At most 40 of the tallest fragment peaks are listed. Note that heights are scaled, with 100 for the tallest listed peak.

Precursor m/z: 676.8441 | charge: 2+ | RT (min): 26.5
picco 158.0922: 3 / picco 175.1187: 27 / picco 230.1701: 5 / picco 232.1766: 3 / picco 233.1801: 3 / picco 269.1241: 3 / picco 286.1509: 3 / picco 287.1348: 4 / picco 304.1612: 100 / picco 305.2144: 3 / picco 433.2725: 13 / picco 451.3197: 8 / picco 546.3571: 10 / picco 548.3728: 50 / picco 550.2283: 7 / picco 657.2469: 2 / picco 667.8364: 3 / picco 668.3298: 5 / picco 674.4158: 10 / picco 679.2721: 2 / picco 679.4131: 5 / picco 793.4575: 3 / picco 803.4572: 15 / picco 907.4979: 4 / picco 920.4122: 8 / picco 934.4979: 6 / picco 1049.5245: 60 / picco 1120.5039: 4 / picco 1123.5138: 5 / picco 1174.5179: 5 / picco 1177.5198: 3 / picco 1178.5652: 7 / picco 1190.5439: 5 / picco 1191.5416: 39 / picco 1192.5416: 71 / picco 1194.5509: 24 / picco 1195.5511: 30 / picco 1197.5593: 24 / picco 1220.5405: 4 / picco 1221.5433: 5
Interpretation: (+304.21)-QLQEMDER (near certain, 99%)
PTMs: a TMTpro tag on the N-terminus; Precursor error: +0.7 ppm; Explained intensity: 48%; Bonds covered: 7 of 7; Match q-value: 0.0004; Species: Mus musculus; Measured neutral mass: 1351.674 Da; Order not shown by the fragments: none
Peak annotations: 158.0922 [y(1)-17] | 175.1187 [y(1)] | 286.1509 [y(2)-18] | 287.1348 [y(2)-17] | 304.1612 [y(2)] | 305.2144 [tag ion] | 433.2725 [b(1)] | 546.3571 [b(2)] | 550.2283 [y(4)] | 667.8364 [precursor-18(2+)] | 668.3298 [precursor-17(2+)] | 674.4158 [b(3)] | 679.2721 [y(5)] | 803.4572 [b(4)] | 920.4122 [y(7)] | 934.4979 [b(5)] | 1049.5245 [b(6)] | 1178.5652 [b(7)]

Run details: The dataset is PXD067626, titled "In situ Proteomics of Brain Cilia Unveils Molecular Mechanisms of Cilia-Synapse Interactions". The sample under study is from Mus musculus. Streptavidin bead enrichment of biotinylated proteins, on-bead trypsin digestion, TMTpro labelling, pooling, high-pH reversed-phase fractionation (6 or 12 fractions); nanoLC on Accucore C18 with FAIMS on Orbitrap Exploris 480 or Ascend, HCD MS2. Sample conditions: extract: streptavidin-enriched biotinylated proteins; fraction: fraction 1. Protease used: trypsin. The experiment used HCD for fragmentation.